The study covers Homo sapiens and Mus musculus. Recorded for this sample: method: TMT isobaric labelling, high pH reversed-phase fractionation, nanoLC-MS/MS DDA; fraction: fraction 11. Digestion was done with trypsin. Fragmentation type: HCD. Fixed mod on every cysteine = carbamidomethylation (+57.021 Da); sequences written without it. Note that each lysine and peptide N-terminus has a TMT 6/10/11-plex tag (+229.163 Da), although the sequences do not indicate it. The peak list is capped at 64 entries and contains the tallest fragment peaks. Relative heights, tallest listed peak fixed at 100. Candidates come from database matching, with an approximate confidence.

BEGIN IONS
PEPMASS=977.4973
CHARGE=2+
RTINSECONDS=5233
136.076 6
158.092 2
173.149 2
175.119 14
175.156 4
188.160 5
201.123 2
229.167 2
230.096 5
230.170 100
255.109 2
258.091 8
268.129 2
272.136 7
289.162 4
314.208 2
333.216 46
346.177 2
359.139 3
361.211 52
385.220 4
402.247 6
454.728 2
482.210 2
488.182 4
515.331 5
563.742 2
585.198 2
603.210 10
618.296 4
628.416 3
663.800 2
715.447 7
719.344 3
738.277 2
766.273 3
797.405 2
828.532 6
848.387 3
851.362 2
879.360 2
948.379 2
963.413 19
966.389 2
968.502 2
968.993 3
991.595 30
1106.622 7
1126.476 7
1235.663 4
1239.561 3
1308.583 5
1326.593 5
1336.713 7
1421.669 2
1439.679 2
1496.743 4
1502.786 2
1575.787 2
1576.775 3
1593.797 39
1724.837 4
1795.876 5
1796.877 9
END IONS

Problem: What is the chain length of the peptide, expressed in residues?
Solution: Length: 14 residues.

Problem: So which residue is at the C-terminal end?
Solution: Residue: arginine (R).

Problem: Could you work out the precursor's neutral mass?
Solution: In daltons, 1952.980, from (m/z − 1.00728) × 2.

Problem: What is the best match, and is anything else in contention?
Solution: MPCTEDYLSLILNR
Confidence in the match: 0.90

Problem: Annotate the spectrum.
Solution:
tag ion: 230.17
b1: 361.21
a1: 333.22
y13: 1593.80
y8: 991.60
b6: 963.41
y1: 175.12
internal PCTED: 603.21
internal PC: 258.09
y11: 1336.71
y2-NH3: 272.14
y9: 1106.62
y6: 715.45
b7: 1126.48
y7: 828.53
y3: 402.25
imm Y: 136.08
b9-H2O: 1308.58
b9: 1326.59
y4: 515.33
internal PC-CO: 230.10
y10: 1235.66
internal PCTE: 488.18
y12: 1496.74
y2: 289.16
y3-NH3: 385.22
b3: 618.30
y5: 628.42
b5: 848.39
internal PCTEDY: 766.27
y13-NH3: 1576.78
b8: 1239.56
b4: 719.34
internal PCT: 359.14
precursor-NH3²⁺: 968.99
y13-H2O: 1575.79
b10: 1439.68
y1-NH3: 158.09
internal LSL: 314.21
y13²⁺: 797.41
b10-H2O: 1421.67
precursor-H2O²⁺: 968.50
internal LS: 201.12

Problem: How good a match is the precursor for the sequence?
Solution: That is an error of -5.2 ppm, since the calculated m/z is 977.5024.

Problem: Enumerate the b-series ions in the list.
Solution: b1, b3, b4, b5, b6, b7, b8, b9 and b10.